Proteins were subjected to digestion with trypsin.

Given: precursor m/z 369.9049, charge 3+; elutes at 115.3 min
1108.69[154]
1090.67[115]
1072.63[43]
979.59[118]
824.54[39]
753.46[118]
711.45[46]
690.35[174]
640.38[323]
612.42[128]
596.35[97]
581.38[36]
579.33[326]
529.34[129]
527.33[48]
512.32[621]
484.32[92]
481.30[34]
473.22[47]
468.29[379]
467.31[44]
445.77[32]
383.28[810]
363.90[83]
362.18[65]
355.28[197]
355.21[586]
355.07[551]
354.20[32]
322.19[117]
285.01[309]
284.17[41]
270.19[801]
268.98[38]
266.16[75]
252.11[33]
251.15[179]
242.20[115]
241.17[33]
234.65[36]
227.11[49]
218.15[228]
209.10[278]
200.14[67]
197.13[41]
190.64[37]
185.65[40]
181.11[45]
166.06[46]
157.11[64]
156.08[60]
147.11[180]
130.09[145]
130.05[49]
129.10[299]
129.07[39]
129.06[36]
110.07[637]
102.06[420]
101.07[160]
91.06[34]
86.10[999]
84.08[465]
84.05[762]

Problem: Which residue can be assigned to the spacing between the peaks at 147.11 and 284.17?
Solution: Measured gap 137.06 versus residue mass 137.06: a match to histidine (H).

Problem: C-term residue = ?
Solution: K = lysine.

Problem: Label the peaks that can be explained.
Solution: 86.10 immonium L/I | 84.05 immonium E-H2O | 110.07 immonium H | 84.08 immonium K-NH3 | 102.06 immonium E | 468.29 y4 | 129.10 y1-H2O | 147.11 y1 | 130.09 y1-NH3 | 322.19 ALH internal | 363.90 prec-H2O+++ | 266.16 y2-H2O | 527.33 b4 | 711.45 b6 | 467.31 y8-H2O++ | 284.17 y2 | 824.54 b7 | 190.64 b3-H2O++ | 581.38 y5 | 234.65 y4++ | 481.30 b8++

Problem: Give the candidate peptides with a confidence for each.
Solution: {"RKLELALHK": 0.95}
Probable second peptide in the scan: RLLEQIHAK, charge 3, m/z 369.89; its peaks: 218.15 y2 | 270.19 b2 | 355.21 y3 | 383.28 b3 | 512.32 b4 | 596.35 y5 | 640.38 b5 | 753.46 b6